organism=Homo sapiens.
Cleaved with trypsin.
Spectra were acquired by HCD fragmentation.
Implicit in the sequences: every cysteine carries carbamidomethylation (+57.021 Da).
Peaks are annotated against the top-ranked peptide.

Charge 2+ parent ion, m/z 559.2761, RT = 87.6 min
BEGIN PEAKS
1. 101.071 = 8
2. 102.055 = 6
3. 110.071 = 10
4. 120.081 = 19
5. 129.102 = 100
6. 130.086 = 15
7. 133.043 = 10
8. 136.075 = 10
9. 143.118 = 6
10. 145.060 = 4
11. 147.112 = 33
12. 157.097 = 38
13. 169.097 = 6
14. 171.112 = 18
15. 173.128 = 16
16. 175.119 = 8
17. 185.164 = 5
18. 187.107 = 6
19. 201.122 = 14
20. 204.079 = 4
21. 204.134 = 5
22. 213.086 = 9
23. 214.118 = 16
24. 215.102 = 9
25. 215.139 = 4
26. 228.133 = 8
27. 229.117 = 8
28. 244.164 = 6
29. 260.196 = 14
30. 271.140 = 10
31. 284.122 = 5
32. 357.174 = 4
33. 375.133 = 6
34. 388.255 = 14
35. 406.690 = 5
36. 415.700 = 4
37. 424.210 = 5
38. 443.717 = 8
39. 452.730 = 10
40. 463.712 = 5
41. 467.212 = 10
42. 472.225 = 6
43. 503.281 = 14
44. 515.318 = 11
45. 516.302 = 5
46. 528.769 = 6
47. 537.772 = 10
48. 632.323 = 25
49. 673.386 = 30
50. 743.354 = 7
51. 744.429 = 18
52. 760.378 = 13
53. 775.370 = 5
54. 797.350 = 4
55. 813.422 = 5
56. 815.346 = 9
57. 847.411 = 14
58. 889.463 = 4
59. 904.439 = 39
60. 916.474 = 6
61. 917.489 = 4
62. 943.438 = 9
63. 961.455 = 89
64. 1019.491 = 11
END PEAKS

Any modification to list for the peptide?
Yes, record carbamylation on the N-terminus.

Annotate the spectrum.
y1 147.112, y2 260.196, y3 388.255, y4 503.281, y5 632.323, y6 760.378, y7 847.411, y7++ 424.210, y8 904.439, y9 961.455, b1 157.097, b2 214.118, b3 271.140, y1-NH3 130.086, y6-NH3 743.354, y7-NH3++ 415.700, y8-H2O++ 443.717, y9-H2O 943.438, y9-H2O++ 472.225, a1 129.102, int(GS) 145.060, int(DQI) 357.174, Imm-Q 101.071, Imm-E 102.055

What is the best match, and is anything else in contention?
[+43.0058]-LGGSQEDQIK (very strong, 99%)